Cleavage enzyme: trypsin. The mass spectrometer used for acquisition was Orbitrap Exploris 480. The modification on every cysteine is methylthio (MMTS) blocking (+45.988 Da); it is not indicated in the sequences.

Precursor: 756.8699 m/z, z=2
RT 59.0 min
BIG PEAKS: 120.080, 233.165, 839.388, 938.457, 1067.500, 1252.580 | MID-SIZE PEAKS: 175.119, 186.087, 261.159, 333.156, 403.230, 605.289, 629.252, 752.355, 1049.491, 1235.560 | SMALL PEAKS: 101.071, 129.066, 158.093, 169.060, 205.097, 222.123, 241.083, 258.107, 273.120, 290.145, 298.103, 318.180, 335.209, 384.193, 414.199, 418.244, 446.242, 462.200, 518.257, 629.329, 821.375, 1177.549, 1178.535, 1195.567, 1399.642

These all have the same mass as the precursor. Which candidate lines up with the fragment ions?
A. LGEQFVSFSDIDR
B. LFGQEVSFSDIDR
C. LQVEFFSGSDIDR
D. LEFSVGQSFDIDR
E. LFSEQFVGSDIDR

B, which is LFGQEVSFSDIDR.

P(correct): 99%
Assigned peaks: y1 175.119; y2 290.145; y3 403.230; y4 518.257; y5 605.289; y6 752.355; y7 839.388; y8 938.457; y9 1067.500; y10 1195.567; y11 1252.580; y12 1399.642; b2 261.159; b3 318.180; b4 446.242; y1-NH3 158.093; y2-NH3 273.120; y7-H2O 821.375; y9-H2O 1049.491; y10-H2O 1177.549; y10-NH3 1178.535; y11-NH3 1235.560; a2 233.165; a4 418.244; internal-GQ 186.087; internal-FG 205.097; internal-QE 258.107; internal-FGQ 333.156; internal-GQEV 414.199; internal-FGQE 462.200; Q immonium 101.071; F immonium 120.080